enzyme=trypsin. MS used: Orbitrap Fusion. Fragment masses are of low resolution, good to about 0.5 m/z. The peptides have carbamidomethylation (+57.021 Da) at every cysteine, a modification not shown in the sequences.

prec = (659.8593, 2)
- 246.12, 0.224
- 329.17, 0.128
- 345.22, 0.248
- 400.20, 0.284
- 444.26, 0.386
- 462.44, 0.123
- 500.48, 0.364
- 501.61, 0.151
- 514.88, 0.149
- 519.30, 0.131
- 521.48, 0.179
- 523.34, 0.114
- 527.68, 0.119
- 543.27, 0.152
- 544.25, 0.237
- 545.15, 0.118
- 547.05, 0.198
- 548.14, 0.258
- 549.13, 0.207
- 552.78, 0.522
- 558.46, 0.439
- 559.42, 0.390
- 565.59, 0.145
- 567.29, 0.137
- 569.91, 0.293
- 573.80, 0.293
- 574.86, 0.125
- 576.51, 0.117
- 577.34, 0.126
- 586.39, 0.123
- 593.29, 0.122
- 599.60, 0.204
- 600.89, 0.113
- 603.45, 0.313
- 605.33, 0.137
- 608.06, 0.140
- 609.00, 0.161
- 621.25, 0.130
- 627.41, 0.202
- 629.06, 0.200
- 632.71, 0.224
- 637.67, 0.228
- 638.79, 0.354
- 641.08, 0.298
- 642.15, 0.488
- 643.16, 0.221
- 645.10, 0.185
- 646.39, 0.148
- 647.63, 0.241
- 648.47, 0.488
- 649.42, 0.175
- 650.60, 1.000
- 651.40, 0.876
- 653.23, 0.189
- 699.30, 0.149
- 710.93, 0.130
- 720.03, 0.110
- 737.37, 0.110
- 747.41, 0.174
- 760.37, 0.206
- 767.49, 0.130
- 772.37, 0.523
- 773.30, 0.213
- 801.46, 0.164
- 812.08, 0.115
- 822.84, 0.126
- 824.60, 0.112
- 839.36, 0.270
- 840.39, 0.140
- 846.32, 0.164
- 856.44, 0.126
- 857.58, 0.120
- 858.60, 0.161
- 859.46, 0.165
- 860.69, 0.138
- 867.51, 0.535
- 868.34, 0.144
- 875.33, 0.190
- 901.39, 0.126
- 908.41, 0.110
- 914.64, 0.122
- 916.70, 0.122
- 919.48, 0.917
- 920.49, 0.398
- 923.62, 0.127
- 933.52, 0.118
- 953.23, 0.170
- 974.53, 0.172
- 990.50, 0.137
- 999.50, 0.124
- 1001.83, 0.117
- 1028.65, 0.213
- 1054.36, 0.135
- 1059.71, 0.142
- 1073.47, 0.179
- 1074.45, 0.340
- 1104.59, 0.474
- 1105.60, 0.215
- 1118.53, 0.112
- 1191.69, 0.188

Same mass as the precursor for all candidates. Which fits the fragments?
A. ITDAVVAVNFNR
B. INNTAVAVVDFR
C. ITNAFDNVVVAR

It is C, ITNAFDNVVVAR.

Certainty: firm
Fragment ions:
m/z 246.12: y2
m/z 329.17: b3
m/z 345.22: y3
m/z 400.20: b4
m/z 444.26: y4
m/z 519.30: a5
m/z 543.27: y5
m/z 552.78: y10²⁺
m/z 603.45: y11²⁺
m/z 650.60: p-H2O²⁺
m/z 772.37: y7
m/z 773.30: y7 isotope
m/z 875.33: b8
m/z 919.48: y8
m/z 920.49: y8 isotope
m/z 974.53: b9
m/z 990.50: y9
m/z 1073.47: b10
m/z 1104.59: y10
m/z 1105.60: y10 isotope